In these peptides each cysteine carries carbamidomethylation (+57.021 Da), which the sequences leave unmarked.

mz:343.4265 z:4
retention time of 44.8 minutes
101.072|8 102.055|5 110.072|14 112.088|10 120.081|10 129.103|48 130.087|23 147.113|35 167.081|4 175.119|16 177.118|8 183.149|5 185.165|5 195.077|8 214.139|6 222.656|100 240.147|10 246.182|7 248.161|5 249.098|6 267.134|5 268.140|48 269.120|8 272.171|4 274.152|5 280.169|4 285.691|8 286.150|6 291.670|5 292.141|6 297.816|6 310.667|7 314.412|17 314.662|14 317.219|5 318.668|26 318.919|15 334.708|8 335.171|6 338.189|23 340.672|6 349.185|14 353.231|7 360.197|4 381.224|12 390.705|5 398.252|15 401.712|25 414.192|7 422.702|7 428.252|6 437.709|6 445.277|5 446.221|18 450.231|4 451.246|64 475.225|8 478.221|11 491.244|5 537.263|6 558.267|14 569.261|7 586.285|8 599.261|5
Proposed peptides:
1. ERLQM[Oxidation]DHQAVK (99%)
PTMs: oxidation on M5 | Molecular formula: C56H95N19O19S | Error: -0.2 ppm | Explained intensity: 36% | Cleavages seen: 8 of 10 | Protein: 5'-3' exoribonuclease 1 (XRN1, P22147) | Organism: Saccharomyces cerevisiae | Neutral mass: 1369.677 Da | Order not shown by the fragments: E1-R2, L3-Q4
Annotated peaks:
101.072|8 [Imm-Q] 102.055|5 [a1] 110.072|14 [Imm-H] 112.088|10 [Imm-R-NH3] 120.081|10 [none] 129.103|48 [y1-H2O] 130.087|23 [y1-NH3] 147.113|35 [y1] 167.081|4 [none] 175.119|16 [none] 177.118|8 [none] 183.149|5 [none] 185.165|5 [none] 195.077|8 [none] 214.139|6 [none] 222.656|100 [none] 240.147|10 [none] 246.182|7 [y2] 248.161|5 [none] 249.098|6 [none] 267.134|5 [none] 268.140|48 [b2-H2O] 269.120|8 [none] 272.171|4 [none] 274.152|5 [none] 280.169|4 [none] 285.691|8 [none] 286.150|6 [b2] 291.670|5 [y5++] 292.141|6 [none] 297.816|6 [none] 310.667|7 [none] 314.412|17 [none] 314.662|14 [none] 317.219|5 [y3] 318.668|26 [none] 318.919|15 [none] 334.708|8 [none] 335.171|6 [none] 338.189|23 [none] 340.672|6 [y6-NH3++] 349.185|14 [y6++] 353.231|7 [none] 360.197|4 [none] 381.224|12 [b3-H2O] 390.705|5 [y7-CH4SO++] 398.252|15 [internal RLQ] 401.712|25 [none] 414.192|7 [y7-NH3++] 422.702|7 [y7++] 428.252|6 [y4-NH3] 437.709|6 [none] 445.277|5 [y4] 446.221|18 [none] 450.231|4 [none] 451.246|64 [none] 475.225|8 [none] 478.221|11 [y8-NH3++] 491.244|5 [none] 537.263|6 [none] 558.267|14 [none] 569.261|7 [none] 586.285|8 [none] 599.261|5 [none]

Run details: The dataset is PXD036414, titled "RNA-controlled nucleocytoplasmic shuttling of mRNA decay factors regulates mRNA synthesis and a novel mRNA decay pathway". In terms of species, the sample is from Saccharomyces cerevisiae. Experimental condition: treatment: anti-FLAG pull-down (bait Xrn1-FLAG); extract: SDS-PAGE in-gel tryptic digest. Peptides were produced with trypsin as the protease. Tandem mass spectra were obtained on Q Exactive by means of HCD fragmentation.